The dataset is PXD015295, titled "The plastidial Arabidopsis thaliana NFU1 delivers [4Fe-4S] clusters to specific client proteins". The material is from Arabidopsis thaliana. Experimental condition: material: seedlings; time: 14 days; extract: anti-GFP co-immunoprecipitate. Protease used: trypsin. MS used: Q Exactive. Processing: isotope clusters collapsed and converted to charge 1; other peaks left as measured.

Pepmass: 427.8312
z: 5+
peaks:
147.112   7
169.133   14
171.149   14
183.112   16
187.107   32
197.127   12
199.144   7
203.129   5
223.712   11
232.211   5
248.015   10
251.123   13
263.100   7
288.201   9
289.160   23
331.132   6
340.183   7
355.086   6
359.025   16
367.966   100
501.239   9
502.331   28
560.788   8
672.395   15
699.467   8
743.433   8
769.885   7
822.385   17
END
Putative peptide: FDVSKLEPVVAKPHSPDNR [90%]
Intensity explained: 18% | Cleavages seen: 5 of 18 | Precursor neutral mass: 2134.120 Da
What each peak is:
251.12 y4 2+
263.10 b2
289.16 y2
501.24 y4
560.79 y10 2+
822.39 y7